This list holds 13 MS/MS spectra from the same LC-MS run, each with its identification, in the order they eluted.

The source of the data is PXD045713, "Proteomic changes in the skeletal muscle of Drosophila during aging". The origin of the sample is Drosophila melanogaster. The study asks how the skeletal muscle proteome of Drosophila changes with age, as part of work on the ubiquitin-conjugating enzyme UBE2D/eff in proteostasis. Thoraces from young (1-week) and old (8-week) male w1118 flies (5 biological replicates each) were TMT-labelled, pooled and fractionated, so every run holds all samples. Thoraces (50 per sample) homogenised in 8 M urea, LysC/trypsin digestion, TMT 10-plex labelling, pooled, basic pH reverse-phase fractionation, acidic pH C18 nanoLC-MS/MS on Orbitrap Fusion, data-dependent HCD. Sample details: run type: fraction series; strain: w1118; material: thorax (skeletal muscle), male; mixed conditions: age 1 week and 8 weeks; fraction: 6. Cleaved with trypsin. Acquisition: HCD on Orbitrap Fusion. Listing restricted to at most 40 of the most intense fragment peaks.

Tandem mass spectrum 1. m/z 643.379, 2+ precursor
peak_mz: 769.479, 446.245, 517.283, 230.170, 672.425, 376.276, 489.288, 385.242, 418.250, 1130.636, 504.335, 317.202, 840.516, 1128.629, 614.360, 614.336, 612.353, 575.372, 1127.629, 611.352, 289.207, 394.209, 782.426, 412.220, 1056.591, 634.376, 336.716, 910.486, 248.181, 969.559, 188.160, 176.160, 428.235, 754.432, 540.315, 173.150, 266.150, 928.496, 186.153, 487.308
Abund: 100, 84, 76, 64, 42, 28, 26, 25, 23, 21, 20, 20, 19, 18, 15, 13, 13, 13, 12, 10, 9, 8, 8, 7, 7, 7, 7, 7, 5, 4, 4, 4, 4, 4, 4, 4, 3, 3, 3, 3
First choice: (+229.16)-SEAPPAQK(+229.16) (high)
Modifications: a TMT 6/10/11-plex tag on the N-terminus and a TMT 6/10/11-plex tag on K8 | Calculated monoisotopic mass: 1284.7443 Da | Organism: Drosophila melanogaster
Peak labels: tag ion (230.170) | int APP (266.150) | a1+ (289.207) | b1+ (317.202) | y4++ (336.716) | y1+ (376.276) | y5++ (385.242) | int PPAQ (394.209) | a2+ (418.250) | b2-H2O+ (428.235) | b2+ (446.245) | y2-NH3+ (487.308) | a3+ (489.288) | y2+ (504.335) | b3+ (517.283) | y3+ (575.372) | b4+ (614.336) | prec-H2O++ (634.376) | y4+ (672.425) | a6+ (754.432) | y5+ (769.479) | b6+ (782.426) | y6+ (840.516) | b7+ (910.486) | y7+ (969.559)

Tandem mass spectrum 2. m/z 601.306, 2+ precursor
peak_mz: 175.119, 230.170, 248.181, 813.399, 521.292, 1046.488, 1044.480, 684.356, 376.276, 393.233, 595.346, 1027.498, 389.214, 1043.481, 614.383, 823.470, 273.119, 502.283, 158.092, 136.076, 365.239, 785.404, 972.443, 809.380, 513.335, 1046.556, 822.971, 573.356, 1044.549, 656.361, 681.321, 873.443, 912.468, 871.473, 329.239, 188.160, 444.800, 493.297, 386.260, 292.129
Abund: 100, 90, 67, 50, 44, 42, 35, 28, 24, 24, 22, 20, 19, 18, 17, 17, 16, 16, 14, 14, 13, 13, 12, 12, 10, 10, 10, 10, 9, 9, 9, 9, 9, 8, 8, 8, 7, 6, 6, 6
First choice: (+229.16)-YQYEVDR (high)
Modifications: a TMT 6/10/11-plex tag on the N-terminus | Calculated monoisotopic mass: 1200.5978 Da | Organism: Drosophila melanogaster
Peak labels: immonium Y (136.076) | y1-NH3+ (158.092) | y1+ (175.119) | tag ion (230.170) | y2-NH3+ (273.119) | int QY (292.129) | a1+ (365.239) | y3+ (389.214) | b1+ (393.233) | a2+ (493.297) | b2+ (521.292) | a3+ (656.361) | y5+ (681.321) | b3+ (684.356) | a4+ (785.404) | y6+ (809.380) | b4+ (813.399) | b5+ (912.468) | b6+ (1027.498)

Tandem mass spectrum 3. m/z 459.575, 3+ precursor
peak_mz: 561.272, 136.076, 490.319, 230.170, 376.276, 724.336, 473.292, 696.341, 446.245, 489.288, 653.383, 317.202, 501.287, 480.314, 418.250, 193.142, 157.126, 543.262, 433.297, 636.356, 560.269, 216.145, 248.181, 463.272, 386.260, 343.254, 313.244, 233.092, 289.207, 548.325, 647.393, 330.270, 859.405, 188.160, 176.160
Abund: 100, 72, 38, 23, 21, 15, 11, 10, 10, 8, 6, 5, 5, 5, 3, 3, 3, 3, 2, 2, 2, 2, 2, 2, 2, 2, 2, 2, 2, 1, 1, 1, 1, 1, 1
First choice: (+229.16)-SEDYYNK(+229.16) (high)
Modifications: a TMT 6/10/11-plex tag on the N-terminus and a TMT 6/10/11-plex tag on K7 | Calculated monoisotopic mass: 1375.7025 Da
Peak labels: immonium Y (136.076) | tag ion (230.170) | a1+ (289.207) | b1+ (317.202) | y1+ (376.276) | a2+ (418.250) | b2+ (446.245) | y2-NH3+ (473.292) | y2+ (490.319) | b3-H2O+ (543.262) | b3+ (561.272) | y3-NH3+ (636.356) | y3+ (653.383) | a4+ (696.341) | b4+ (724.336)

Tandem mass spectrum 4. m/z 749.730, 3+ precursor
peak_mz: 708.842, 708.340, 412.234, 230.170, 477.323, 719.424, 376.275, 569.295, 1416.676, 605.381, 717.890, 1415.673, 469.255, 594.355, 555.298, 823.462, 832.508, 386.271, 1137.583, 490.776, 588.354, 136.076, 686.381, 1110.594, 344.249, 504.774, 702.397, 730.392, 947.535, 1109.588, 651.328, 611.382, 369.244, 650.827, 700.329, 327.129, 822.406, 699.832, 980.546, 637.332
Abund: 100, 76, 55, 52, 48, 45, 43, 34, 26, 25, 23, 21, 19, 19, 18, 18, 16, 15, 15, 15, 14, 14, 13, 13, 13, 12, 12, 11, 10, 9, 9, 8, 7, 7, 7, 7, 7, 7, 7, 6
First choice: (+229.16)-RPQPDNAEYDINQTK(+229.16) (high)
Modifications: a TMT 6/10/11-plex tag on the N-terminus and a TMT 6/10/11-plex tag on K15 | Calculated monoisotopic mass: 2246.1697 Da | Organism: Drosophila melanogaster
Peak labels: immonium Y (136.076) | tag ion (230.170) | int PDN (327.129) | y1+ (376.275) | b1+ (386.271) | b5++ (412.234) | b6++ (469.255) | y2+ (477.323) | b7++ (504.774) | b8++ (569.295) | y3-NH3+ (588.354) | b3-NH3+ (594.355) | y3+ (605.381) | b3+ (611.382) | b9++ (650.827) | b9++ 13C (651.328) | b10-NH3++ (699.832) | b10-NH3++ 13C (700.329) | y4-NH3+ (702.397) | b10++ (708.340) | b10++ 13C (708.842) | y4+ (719.424) | b5+ (823.462) | y5+ (832.508) | y6+ (947.535) | a8+ (1109.588) | y7+ (1110.594) | b8+ (1137.583) | b10+ (1415.673) | b10+ 13C (1416.676)

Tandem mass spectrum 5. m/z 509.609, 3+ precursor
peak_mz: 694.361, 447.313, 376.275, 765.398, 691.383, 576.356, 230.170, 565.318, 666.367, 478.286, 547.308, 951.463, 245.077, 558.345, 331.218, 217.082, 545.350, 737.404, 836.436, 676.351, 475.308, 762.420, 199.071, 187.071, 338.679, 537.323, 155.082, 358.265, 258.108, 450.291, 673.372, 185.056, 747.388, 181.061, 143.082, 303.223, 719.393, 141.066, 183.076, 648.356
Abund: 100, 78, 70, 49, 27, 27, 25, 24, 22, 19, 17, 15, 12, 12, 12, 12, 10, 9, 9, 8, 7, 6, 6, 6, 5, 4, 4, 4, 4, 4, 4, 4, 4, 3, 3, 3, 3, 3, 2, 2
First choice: (+229.16)-TFSEAADEAK(+229.16) (high)
Modifications: a TMT 6/10/11-plex tag on the N-terminus and a TMT 6/10/11-plex tag on K10 | Calculated monoisotopic mass: 1525.8030 Da | Organism: Drosophila melanogaster
Peak labels: int AA (143.082) | int AD (187.071) | int SE-H2O (199.071) | int SE (217.082) | tag ion (230.170) | int DE (245.077) | int AAD (258.108) | a1+ (303.223) | b1+ (331.218) | y1-H2O+ (358.265) | y1+ (376.275) | y2+ (447.313) | a2+ (450.291) | b2+ (478.286) | a3+ (537.323) | b3-H2O+ (547.308) | y3-H2O+ (558.345) | b3+ (565.318) | y3+ (576.356) | a4+ (666.367) | y4-H2O+ (673.372) | b4-H2O+ (676.351) | y4+ (691.383) | b4+ (694.361) | a5+ (737.404) | b5-H2O+ (747.388) | y5+ (762.420) | b5+ (765.398) | b6+ (836.436) | b7+ (951.463)

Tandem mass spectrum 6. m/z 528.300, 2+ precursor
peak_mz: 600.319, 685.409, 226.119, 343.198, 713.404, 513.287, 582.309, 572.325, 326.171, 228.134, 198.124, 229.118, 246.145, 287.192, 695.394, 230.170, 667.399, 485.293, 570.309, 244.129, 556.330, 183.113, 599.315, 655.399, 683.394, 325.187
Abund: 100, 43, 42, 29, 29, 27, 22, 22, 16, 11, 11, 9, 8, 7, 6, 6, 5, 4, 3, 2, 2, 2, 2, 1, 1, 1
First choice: (+229.16)-GPESIPQV (high)
Modifications: a TMT 6/10/11-plex tag on the N-terminus | Calculated monoisotopic mass: 1054.5862 Da | Organism: Drosophila melanogaster
Peak labels: int PQ-CO (198.124) | int PQ (226.119) | y2-H2O+ (228.134) | y2-NH3+ (229.118) | tag ion (230.170) | y2+ (246.145) | b1+ (287.192) | y3-H2O+ (325.187) | y3-NH3+ (326.171) | y3+ (343.198) | a3+ (485.293) | b3+ (513.287) | a4+ (572.325) | b4-H2O+ (582.309) | b4+ (600.319) | a5+ (685.409) | b5-H2O+ (695.394) | b5+ (713.404)

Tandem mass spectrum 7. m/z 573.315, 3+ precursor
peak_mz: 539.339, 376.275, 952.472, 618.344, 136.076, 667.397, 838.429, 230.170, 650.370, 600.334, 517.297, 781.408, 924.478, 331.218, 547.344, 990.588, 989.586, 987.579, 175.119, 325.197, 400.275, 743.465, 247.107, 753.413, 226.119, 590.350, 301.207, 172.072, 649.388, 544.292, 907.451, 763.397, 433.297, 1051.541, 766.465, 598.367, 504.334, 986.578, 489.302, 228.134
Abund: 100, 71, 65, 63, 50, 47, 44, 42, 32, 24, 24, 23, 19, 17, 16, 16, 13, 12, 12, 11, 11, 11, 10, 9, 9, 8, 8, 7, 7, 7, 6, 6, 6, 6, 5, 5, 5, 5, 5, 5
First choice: (+229.16)-TWTYGNVQYK(+229.16) (high)
Modifications: a TMT 6/10/11-plex tag on the N-terminus and a TMT 6/10/11-plex tag on K10 | Calculated monoisotopic mass: 1716.9241 Da
Peak labels: immonium Y (136.076) | int GN (172.072) | int VQ (228.134) | tag ion (230.170) | b1+ (331.218) | y1+ (376.275) | a2+ (489.302) | b2+ (517.297) | y2+ (539.339) | a3+ (590.350) | b3-H2O+ (600.334) | b3+ (618.344) | y3-H2O+ (649.388) | y3-NH3+ (650.370) | y3+ (667.397) | a4+ (753.413) | b4-H2O+ (763.397) | y4+ (766.465) | b4+ (781.408) | b5+ (838.429) | a6+ (924.478) | b6+ (952.472) | b7+ (1051.541)

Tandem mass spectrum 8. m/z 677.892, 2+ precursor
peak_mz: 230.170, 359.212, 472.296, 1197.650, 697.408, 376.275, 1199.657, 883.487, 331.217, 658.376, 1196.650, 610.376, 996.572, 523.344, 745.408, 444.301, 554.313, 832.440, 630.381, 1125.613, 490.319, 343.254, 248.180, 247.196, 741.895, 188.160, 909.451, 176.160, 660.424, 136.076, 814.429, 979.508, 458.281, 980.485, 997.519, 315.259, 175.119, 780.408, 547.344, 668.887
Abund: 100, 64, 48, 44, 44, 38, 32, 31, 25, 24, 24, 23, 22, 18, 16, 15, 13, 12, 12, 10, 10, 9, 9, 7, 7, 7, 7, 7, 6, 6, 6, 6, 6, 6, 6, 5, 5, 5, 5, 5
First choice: (+229.16)-ELWSSFK(+229.16) (high)
Modifications: a TMT 6/10/11-plex tag on the N-terminus and a TMT 6/10/11-plex tag on K7 | Calculated monoisotopic mass: 1353.7698 Da | Organism: Drosophila melanogaster
Peak labels: tag ion (230.170) | a1+ (331.217) | b1+ (359.212) | y1+ (376.275) | a2+ (444.301) | b2+ (472.296) | y2+ (523.344) | y3+ (610.376) | a3+ (630.381) | b3+ (658.376) | prec-H2O++ (668.887) | y4+ (697.408) | b4+ (745.408) | b5-H2O+ (814.429) | b5+ (832.440) | y5+ (883.487) | b6+ (979.508) | y6+ (996.572)

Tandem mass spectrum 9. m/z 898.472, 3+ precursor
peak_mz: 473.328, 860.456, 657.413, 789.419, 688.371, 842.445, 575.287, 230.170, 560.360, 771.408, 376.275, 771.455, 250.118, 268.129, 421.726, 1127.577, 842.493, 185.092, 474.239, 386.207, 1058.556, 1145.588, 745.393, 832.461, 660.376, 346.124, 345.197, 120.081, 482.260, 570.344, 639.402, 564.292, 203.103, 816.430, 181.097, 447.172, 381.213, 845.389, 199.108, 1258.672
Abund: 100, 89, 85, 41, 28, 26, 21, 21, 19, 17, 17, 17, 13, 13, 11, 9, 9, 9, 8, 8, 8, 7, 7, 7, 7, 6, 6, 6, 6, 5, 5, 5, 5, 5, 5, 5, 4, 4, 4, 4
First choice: (+229.16)-DETITAPTSLTTEDFANPSPK(+229.16) (high)
Modifications: a TMT 6/10/11-plex tag on the N-terminus and a TMT 6/10/11-plex tag on K21 | Calculated monoisotopic mass: 2692.3849 Da | Organism: Drosophila melanogaster
Peak labels: immonium F (120.081) | int PT-H2O (181.097) | int PS (185.092) | int PT (199.108) | int TT (203.103) | tag ion (230.170) | b1+ (345.197) | int TED (346.124) | y1+ (376.275) | int TTED (447.172) | y2+ (473.328) | b2+ (474.239) | y3+ (560.360) | b3+ (575.287) | y4-H2O+ (639.402) | y4+ (657.413) | a4+ (660.376) | b4+ (688.371) | b5-H2O+ (771.408) | y5+ (771.455) | b5+ (789.419) | a6+ (832.461) | b6-H2O+ (842.445) | y6+ (842.493) | b6+ (860.456) | b8+ (1058.556) | b9-H2O+ (1127.577) | b9+ (1145.588) | b10+ (1258.672)

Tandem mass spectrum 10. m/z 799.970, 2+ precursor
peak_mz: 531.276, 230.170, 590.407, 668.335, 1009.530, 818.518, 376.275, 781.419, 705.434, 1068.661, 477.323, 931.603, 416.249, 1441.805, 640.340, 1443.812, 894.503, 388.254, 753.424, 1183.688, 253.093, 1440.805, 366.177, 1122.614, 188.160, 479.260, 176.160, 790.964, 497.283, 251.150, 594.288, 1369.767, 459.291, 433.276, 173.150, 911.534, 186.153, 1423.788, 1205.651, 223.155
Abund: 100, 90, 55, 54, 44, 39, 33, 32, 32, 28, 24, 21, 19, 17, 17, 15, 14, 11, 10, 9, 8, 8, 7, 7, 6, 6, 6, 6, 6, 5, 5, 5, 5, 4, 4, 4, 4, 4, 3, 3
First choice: (+229.16)-WDHLLDLTK(+229.16) (high)
Modifications: a TMT 6/10/11-plex tag on the N-terminus and a TMT 6/10/11-plex tag on K9 | Calculated monoisotopic mass: 1597.9234 Da | Organism: Drosophila melanogaster
Peak labels: int HL-CO (223.155) | tag ion (230.170) | int HL (251.150) | int DH (253.093) | int DHL (366.177) | y1+ (376.275) | a1+ (388.254) | b1+ (416.249) | y2+ (477.323) | int DHLL (479.260) | b2+ (531.276) | y3+ (590.407) | a3+ (640.340) | b3+ (668.335) | y4+ (705.434) | a4+ (753.424) | b4+ (781.419) | prec-H2O++ (790.964) | y5+ (818.518) | b5+ (894.503) | y6+ (931.603) | b6+ (1009.530) | y7+ (1068.661) | b7+ (1122.614) | y8+ (1183.688) | b8-H2O+ (1205.651)

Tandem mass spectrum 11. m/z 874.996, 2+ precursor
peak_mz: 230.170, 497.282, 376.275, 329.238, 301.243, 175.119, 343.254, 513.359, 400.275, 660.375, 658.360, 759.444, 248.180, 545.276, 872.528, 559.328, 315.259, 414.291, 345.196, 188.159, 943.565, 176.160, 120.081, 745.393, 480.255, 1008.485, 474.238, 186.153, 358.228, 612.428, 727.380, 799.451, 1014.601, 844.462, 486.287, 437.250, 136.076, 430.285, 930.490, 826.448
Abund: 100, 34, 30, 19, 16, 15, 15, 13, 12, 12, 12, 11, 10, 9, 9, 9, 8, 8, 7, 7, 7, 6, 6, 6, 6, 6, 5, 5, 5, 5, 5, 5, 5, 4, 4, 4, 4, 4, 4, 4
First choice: (+229.16)-QQLEAMMAQLK(+229.16) (fairly high)
Modifications: a TMT 6/10/11-plex tag on the N-terminus and a TMT 6/10/11-plex tag on K11 | Calculated monoisotopic mass: 1747.9730 Da | Organism: Drosophila melanogaster
Peak labels: tag ion (230.170) | b1+ (358.228) | y1+ (376.275) | b2+ (486.287) | b5+ (799.451) | b6+ (930.490)

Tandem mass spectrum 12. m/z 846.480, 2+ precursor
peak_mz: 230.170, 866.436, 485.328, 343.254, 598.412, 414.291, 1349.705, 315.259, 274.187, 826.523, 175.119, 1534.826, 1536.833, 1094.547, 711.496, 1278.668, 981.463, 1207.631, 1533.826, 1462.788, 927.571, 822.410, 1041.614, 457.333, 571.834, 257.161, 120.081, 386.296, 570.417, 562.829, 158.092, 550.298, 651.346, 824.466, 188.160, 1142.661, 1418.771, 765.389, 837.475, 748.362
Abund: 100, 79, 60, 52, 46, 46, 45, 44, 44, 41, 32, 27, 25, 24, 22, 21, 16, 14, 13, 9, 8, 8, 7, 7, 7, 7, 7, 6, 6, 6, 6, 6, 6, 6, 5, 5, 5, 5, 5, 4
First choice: (+229.16)-IAAILDTNTFEVR (high)
Modifications: a TMT 6/10/11-plex tag on the N-terminus | Calculated monoisotopic mass: 1690.9457 Da
Peak labels: immonium F (120.081) | y1-NH3+ (158.092) | y1+ (175.119) | tag ion (230.170) | y2-NH3+ (257.161) | y2+ (274.187) | a1+ (315.259) | b1+ (343.254) | a2+ (386.296) | b2+ (414.291) | a3+ (457.333) | b3+ (485.328) | y4+ (550.298) | a4+ (570.417) | b4+ (598.412) | y5+ (651.346) | b5+ (711.496) | y6-NH3+ (748.362) | y6+ (765.389) | b6+ (826.523) | prec-H2O++ (837.475) | y7+ (866.436) | b7+ (927.571) | y8+ (981.463) | b8+ (1041.614) | y9+ (1094.547) | b9+ (1142.661) | y10+ (1207.631) | y11+ (1278.668) | y12+ (1349.705) | b11+ (1418.771)

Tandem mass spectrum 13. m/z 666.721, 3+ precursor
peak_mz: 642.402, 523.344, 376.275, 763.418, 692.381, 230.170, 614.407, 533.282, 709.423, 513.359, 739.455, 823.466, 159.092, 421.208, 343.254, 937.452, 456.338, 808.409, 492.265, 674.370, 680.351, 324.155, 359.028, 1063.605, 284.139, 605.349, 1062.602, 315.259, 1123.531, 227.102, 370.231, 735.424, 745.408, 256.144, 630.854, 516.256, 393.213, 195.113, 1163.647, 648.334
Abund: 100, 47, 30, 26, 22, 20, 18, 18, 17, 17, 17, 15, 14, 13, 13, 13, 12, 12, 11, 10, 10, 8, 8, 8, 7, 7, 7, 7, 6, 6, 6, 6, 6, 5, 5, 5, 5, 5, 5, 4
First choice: (+229.16)-ILGEPPPEINWFK(+229.16) (high)
Modifications: a TMT 6/10/11-plex tag on the N-terminus and a TMT 6/10/11-plex tag on K13 | Calculated monoisotopic mass: 1997.1392 Da | Organism: Drosophila melanogaster
Peak labels: immonium W (159.092) | int PP (195.113) | int EP (227.102) | tag ion (230.170) | a1+ (315.259) | int EPP (324.155) | b1+ (343.254) | y1+ (376.275) | int EPPP (421.208) | b2+ (456.338) | b3+ (513.359) | y2+ (523.344) | a4+ (614.407) | b4+ (642.402) | int PPPEIN (648.334) | y3+ (709.423) | b5+ (739.455) | y4+ (823.466) | b8+ (1062.602) | b8+ 13C (1063.605)